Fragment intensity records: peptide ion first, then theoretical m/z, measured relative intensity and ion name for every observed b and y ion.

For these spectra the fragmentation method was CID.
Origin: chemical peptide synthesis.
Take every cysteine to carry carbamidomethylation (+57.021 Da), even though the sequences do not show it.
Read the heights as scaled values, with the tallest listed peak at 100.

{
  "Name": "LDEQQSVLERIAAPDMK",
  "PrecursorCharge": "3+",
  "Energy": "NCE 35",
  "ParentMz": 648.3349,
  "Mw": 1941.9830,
  "ions": [[229.118,10,"b(2)"],[278.153,27,"y(2)"],[316.657,3,"y(6)++"],[358.161,5,"b(3)"],[373.199,6,"y(7)++"],[451.250,15,"y(8)++"],[486.219,16,"b(4)"],[490.233,11,"y(4)"],[515.771,35,"y(9)++"],[561.270,17,"y(5)"],[572.313,84,"y(10)++"],[599.807,44,"b(10)++"],[614.278,22,"b(5)"],[621.847,47,"y(11)++"],[632.307,44,"y(6)"],[656.349,9,"b(11)++"],[665.363,66,"y(12)++"],[691.867,11,"b(12)++"],[701.310,15,"b(6)"],[727.386,24,"b(13)++"],[729.393,69,"y(13)++"],[745.391,10,"y(7)"],[775.912,7,"b(14)++"],[793.422,47,"y(14)++"],[800.378,15,"b(7)"],[833.426,8,"b(15)++"],[857.943,100,"y(15)++"],[898.946,22,"b(16)++"],[901.492,3,"y(8)"],[913.463,5,"b(8)"],[915.457,62,"y(16)++"],[1030.535,2,"y(9)"],[1042.505,5,"b(9)"],[1198.606,3,"b(10)"],[1311.690,2,"b(11)"],[1382.727,2,"b(12)"],[1453.765,1,"b(13)"]]
}

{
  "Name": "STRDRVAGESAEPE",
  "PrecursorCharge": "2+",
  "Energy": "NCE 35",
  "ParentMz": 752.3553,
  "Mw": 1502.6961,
  "ions": [[245.113,7,"y(2)"],[345.188,2,"b(3)"],[422.225,2,"b(8)++"],[460.215,17,"b(4)"],[486.746,15,"b(9)++"],[530.263,4,"b(10)++"],[565.781,11,"b(11)++"],[616.316,20,"b(5)"],[630.302,100,"b(12)++"],[658.315,2,"y(12)++"],[678.829,8,"b(13)++"],[708.839,2,"y(13)++"],[1044.496,17,"y(10)"],[1159.523,3,"y(11)"],[1259.597,1,"b(12)"]]
}

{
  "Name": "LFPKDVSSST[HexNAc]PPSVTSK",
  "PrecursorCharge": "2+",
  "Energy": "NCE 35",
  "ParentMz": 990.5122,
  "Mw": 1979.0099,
  "ions": [[335.193,6,"y(3)"],[434.261,2,"y(4)"],[510.266,1,"y(8)++"],[521.293,1,"y(5)"],[601.334,8,"b(5)"],[618.346,3,"y(6)"],[690.349,1,"y(12)++"],[700.403,16,"b(6)"],[715.398,84,"y(7)"],[730.369,2,"b(12)++"],[773.885,2,"b(13)++"],[787.435,20,"b(7)"],[860.436,100,"y(15)++"],[873.943,1,"b(15)++"],[874.467,4,"b(8)"],[917.459,2,"b(16)++"],[933.970,4,"y(16)++"],[961.499,6,"b(9)"],[1265.626,12,"b(10)"],[1280.622,11,"y(11)"],[1362.679,1,"b(11)"],[1379.690,7,"y(12)"],[1494.717,12,"y(13)"],[1546.764,1,"b(13)"],[1645.832,2,"b(14)"],[1719.865,3,"y(15)"],[1746.880,1,"b(15)"]]
}

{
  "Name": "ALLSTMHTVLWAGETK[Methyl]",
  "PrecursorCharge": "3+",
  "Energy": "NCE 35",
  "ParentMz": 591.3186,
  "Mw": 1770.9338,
  "ions": [[185.128,5,"b(2)"],[262.176,3,"y(2)"],[298.213,4,"b(3)"],[353.182,9,"y(6)++"],[385.245,2,"b(4)"],[391.219,2,"y(3)"],[409.724,10,"y(7)++"],[428.223,1,"b(8)++"],[448.240,29,"y(4)"],[477.758,15,"b(9)++"],[486.292,3,"b(5)"],[519.277,22,"y(5)"],[534.299,21,"b(10)++"],[578.311,4,"y(10)++"],[617.333,1,"b(6)"],[627.339,20,"b(11)++"],[643.832,7,"y(11)++"],[662.858,42,"b(12)++"],[691.368,4,"b(13)++"],[694.356,6,"y(12)++"],[705.357,19,"y(6)"],[737.872,38,"y(13)++"],[754.392,2,"b(7)"],[755.890,3,"b(14)++"],[794.414,100,"y(14)++"],[806.414,1,"b(15)++"],[818.441,20,"y(7)"],[855.439,1,"b(8)"],[954.508,15,"b(9)"],[1067.592,9,"b(10)"]]
}

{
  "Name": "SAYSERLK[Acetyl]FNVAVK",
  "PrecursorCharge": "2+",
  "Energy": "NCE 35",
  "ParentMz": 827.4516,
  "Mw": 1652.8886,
  "ions": [[246.181,7,"y(2)"],[317.218,18,"y(3)"],[322.140,2,"b(3)"],[404.203,1,"b(7)++"],[409.172,1,"b(4)"],[416.287,8,"y(4)"],[480.797,5,"y(8)++"],[489.256,3,"b(8)++"],[530.330,12,"y(5)"],[538.214,3,"b(5)"],[558.848,15,"y(9)++"],[562.790,6,"b(9)++"],[619.812,30,"b(10)++"],[623.369,6,"y(10)++"],[666.885,8,"y(11)++"],[669.346,100,"b(11)++"],[677.398,24,"y(6)"],[694.315,14,"b(6)"],[704.865,35,"b(12)++"],[748.417,12,"y(12)++"],[754.399,7,"b(13)++"],[783.936,7,"y(13)++"],[807.400,18,"b(7)"],[847.504,9,"y(7)"],[960.588,11,"y(8)"],[977.505,74,"b(8)"],[1116.689,5,"y(9)"],[1124.573,40,"b(9)"],[1238.616,36,"b(10)"],[1245.731,2,"y(10)"],[1332.763,3,"y(11)"],[1337.685,53,"b(11)"],[1408.722,83,"b(12)"],[1507.790,70,"b(13)"]]
}

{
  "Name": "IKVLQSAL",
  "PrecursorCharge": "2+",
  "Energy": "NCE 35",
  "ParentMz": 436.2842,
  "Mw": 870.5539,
  "ions": [[132.102,21,"y(1)"],[203.139,9,"y(2)"],[227.673,1,"b(4)++"],[242.186,46,"b(2)"],[290.171,30,"y(3)"],[335.218,1,"b(6)++"],[341.255,13,"b(3)"],[370.737,69,"b(7)++"],[379.742,20,"y(7)++"],[418.230,96,"y(4)"],[454.339,48,"b(4)"],[531.314,10,"y(5)"],[582.397,57,"b(5)"],[630.382,67,"y(6)"],[669.429,11,"b(6)"],[740.466,100,"b(7)"],[758.477,9,"y(7)"]]
}

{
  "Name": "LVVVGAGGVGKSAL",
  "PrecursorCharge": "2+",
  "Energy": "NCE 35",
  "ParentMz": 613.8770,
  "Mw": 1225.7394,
  "ions": [[203.139,1,"y(2)"],[213.160,2,"b(2)"],[290.171,2,"y(3)"],[312.228,3,"b(3)"],[411.297,3,"b(4)"],[418.266,3,"y(4)"],[468.318,1,"b(5)"],[469.295,5,"b(11)++"],[475.287,7,"y(5)"],[507.801,4,"y(12)++"],[512.811,22,"b(12)++"],[539.355,100,"b(6)"],[548.330,19,"b(13)++"],[557.335,1,"y(13)++"],[574.356,4,"y(6)"],[596.377,7,"b(7)"],[631.377,3,"y(7)"],[653.398,2,"b(8)"],[688.399,6,"y(8)"],[752.466,6,"b(9)"],[759.436,2,"y(9)"],[809.488,3,"b(10)"],[816.457,10,"y(10)"],[915.526,5,"y(11)"],[937.583,8,"b(11)"],[1014.594,4,"y(12)"],[1024.615,8,"b(12)"],[1095.652,7,"b(13)"]]
}

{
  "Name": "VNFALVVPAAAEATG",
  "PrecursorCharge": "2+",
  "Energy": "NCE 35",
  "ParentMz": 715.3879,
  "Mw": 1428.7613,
  "ions": [[361.187,1,"b(3)"],[432.224,1,"b(4)"],[519.241,2,"y(6)"],[545.308,9,"b(5)"],[590.278,4,"y(7)"],[644.377,92,"b(6)"],[687.331,95,"y(8)"],[743.445,41,"b(7)"],[786.399,100,"y(9)"],[885.468,8,"y(10)"],[911.535,3,"b(9)"],[982.572,2,"b(10)"],[998.552,5,"y(11)"],[1053.609,2,"b(11)"],[1069.589,1,"y(12)"],[1253.689,2,"b(13)"]]
}

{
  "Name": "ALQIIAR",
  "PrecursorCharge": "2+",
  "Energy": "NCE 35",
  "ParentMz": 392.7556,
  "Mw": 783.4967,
  "ions": [[175.119,11,"y(1)"],[185.128,43,"b(2)"],[246.156,29,"y(2)"],[300.695,98,"y(5)++"],[313.187,51,"b(3)"],[357.237,6,"y(6)++"],[359.240,44,"y(3)"],[426.271,24,"b(4)"],[472.324,93,"y(4)"],[539.355,17,"b(5)"],[600.383,100,"y(5)"],[610.392,7,"b(6)"]]
}

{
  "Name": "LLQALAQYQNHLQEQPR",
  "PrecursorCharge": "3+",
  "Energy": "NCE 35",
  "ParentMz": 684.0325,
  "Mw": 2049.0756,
  "ions": [[227.175,4,"b(2)"],[272.172,1,"y(2)"],[355.234,8,"b(3)"],[400.230,2,"y(3)"],[426.271,8,"b(4)"],[454.241,2,"y(7)++"],[511.262,8,"y(8)++"],[529.273,2,"y(4)"],[539.355,14,"b(5)"],[575.292,4,"y(9)++"],[610.392,10,"b(6)"],[640.841,2,"b(11)++"],[656.823,15,"y(10)++"],[657.331,17,"y(5)"],[720.853,33,"y(11)++"],[738.451,5,"b(7)"],[756.371,100,"y(12)++"],[761.412,3,"b(13)++"],[812.913,43,"y(13)++"],[825.934,2,"b(14)++"],[848.432,64,"y(14)++"],[889.963,2,"b(15)++"],[901.514,3,"b(8)"],[912.461,61,"y(15)++"],[969.003,2,"y(16)++"]]
}

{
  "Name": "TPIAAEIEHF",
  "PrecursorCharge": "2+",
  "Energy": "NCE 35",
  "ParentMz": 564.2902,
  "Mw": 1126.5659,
  "ions": [[199.108,8,"b(2)"],[303.145,15,"y(2)"],[312.192,23,"b(3)"],[383.229,24,"b(4)"],[432.188,9,"y(3)"],[454.266,11,"b(5)"],[465.240,18,"y(8)++"],[481.751,53,"b(9)++"],[513.766,50,"y(9)++"],[545.272,22,"y(4)"],[583.309,8,"b(6)"],[674.314,33,"y(5)"],[696.393,6,"b(7)"],[745.352,90,"y(6)"],[816.389,100,"y(7)"],[825.435,12,"b(8)"],[929.473,40,"y(8)"],[962.494,3,"b(9)"],[1026.526,2,"y(9)"]]
}

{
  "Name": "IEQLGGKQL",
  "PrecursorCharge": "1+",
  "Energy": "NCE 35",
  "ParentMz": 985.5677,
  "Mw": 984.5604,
  "ions": [[371.193,21,"b(3)"],[388.255,8,"y(3)"],[445.277,9,"y(4)"],[484.277,31,"b(4)"],[502.298,24,"y(5)"],[541.298,15,"b(5)"],[598.320,31,"b(6)"],[615.382,25,"y(6)"],[726.414,95,"b(7)"],[743.441,23,"y(7)"],[854.473,100,"b(8)"],[872.484,15,"y(8)"]]
}

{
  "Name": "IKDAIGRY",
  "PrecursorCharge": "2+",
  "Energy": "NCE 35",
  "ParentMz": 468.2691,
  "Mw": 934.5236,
  "ions": [[182.081,1,"y(1)"],[242.186,15,"b(2)"],[357.213,9,"b(3)"],[377.732,5,"b(7)++"],[395.204,18,"y(3)"],[411.727,42,"y(7)++"],[428.250,4,"b(4)"],[508.288,12,"y(4)"],[541.334,6,"b(5)"],[579.325,20,"y(5)"],[694.352,100,"y(6)"],[822.447,2,"y(7)"]]
}

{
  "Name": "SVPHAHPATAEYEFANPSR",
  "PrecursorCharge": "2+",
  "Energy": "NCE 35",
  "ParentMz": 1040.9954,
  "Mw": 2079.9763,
  "ions": [[359.204,2,"y(3)"],[473.247,2,"y(4)"],[492.257,3,"b(5)"],[556.754,1,"y(9)++"],[629.315,5,"b(6)"],[691.352,2,"y(6)"],[726.841,2,"y(13)++"],[797.405,2,"b(8)"],[947.945,100,"y(17)++"],[983.458,3,"y(8)"],[997.479,20,"y(18)++"],[1098.533,4,"b(11)"],[1183.538,3,"y(10)"],[1284.585,2,"y(11)"],[1355.623,2,"y(12)"],[1390.639,2,"b(13)"],[1452.675,44,"y(13)"],[1537.707,2,"b(14)"],[1589.734,11,"y(14)"],[1608.744,2,"b(15)"],[1660.771,5,"y(15)"],[1797.830,3,"y(16)"]]
}